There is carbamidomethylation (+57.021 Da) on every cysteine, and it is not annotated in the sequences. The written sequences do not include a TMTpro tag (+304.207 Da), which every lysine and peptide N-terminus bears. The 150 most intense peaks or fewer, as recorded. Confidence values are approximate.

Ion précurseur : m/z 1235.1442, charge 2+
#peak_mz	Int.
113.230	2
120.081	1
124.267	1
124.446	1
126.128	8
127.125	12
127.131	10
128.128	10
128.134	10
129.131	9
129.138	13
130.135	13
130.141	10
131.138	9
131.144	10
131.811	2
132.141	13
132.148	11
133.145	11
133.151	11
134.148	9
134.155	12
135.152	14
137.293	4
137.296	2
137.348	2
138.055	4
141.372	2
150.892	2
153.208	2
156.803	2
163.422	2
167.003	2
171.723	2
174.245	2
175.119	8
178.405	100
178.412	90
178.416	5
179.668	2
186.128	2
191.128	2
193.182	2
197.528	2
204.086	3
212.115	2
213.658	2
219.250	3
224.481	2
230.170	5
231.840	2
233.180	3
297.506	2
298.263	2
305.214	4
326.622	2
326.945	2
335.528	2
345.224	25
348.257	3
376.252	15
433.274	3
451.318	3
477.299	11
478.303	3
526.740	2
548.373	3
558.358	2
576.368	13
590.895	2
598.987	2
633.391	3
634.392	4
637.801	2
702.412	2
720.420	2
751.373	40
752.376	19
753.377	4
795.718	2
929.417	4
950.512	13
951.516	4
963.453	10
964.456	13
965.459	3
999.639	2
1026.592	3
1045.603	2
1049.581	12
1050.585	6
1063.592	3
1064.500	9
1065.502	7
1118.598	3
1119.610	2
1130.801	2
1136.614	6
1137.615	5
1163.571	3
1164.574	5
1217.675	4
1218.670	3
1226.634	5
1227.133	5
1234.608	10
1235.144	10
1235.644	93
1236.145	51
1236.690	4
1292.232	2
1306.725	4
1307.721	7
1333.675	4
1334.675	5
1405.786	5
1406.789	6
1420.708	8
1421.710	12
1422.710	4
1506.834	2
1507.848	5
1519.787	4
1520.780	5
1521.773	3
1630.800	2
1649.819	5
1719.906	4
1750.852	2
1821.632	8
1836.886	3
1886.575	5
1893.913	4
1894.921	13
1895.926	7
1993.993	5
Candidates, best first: {"ATVGSTEVSVAVTPDGYADAVR": "99%"}
Mods: only the fixed ones | Calculated mass: 2468.2719 Da | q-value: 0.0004
Annotated peaks: {"751.373": "y7", "345.224": "y3", "752.376": "y7 M+1", "376.252": "b1", "135.152": "reporter", "132.141": "reporter", "130.135": "reporter", "129.138": "reporter", "576.368": "b3", "950.512": "b7", "1421.710": "y14 M+1", "127.125": "reporter", "134.155": "reporter", "1049.581": "b8", "132.148": "reporter", "477.299": "b2", "133.145": "reporter", "133.151": "reporter", "128.134": "reporter", "131.144": "reporter", "1235.144": "p^2", "130.141": "reporter", "127.131": "reporter", "128.128": "reporter", "963.453": "y9", "129.131": "reporter", "131.138": "reporter", "1064.500": "y10", "134.148": "reporter", "126.128": "reporter", "175.119": "y1", "1420.708": "y14", "1065.502": "y10 M+1", "1406.789": "b12 M+1", "1050.585": "b8 M+1", "1136.614": "b9", "1334.675": "y13 M+1", "1405.786": "b12", "1227.133": "p-NH3^2 M+1", "1520.780": "y15 M+1", "1226.634": "p-NH3^2", "1164.574": "y11 M+1", "1137.615": "b9 M+1", "1519.787": "y15", "1893.913": "y19", "1217.675": "b10-H2O", "951.516": "b7 M+1", "1306.725": "b11", "1422.710": "y14 M+2", "753.377": "y7 M+2", "305.214": "tag ion", "1333.675": "y13", "1163.571": "y11", "478.303": "b2 M+1", "548.373": "a3", "348.257": "a1", "1521.773": "y15 M+2", "1118.598": "b9-H2O", "1218.670": "b10-H2O M+1", "633.391": "b4", "1836.886": "y18", "1506.834": "b13", "558.358": "b3-H2O", "720.420": "b5", "1630.800": "y16-H2O", "1119.610": "b9-H2O M+1", "702.412": "b5-H2O"}

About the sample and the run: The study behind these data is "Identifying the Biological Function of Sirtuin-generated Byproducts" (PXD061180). This one is from Homo sapiens. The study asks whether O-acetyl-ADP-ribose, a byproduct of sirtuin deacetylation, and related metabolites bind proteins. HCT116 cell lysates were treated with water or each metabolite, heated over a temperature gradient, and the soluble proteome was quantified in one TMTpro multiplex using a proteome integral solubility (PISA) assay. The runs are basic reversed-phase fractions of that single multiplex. Experimental condition: strain: HCT116; material: cell lysate; extract: soluble fraction after 48-58 °C heat gradient; multiplexed treatments: water control, O-acetyl-ADP-ribose, ADP-ribose, nicotinamide, NAD, AMP (1 mM each). The peptides come from proteins digested with trypsin. Mass spectrometer Orbitrap Fusion Lumos, fragmentation HCD.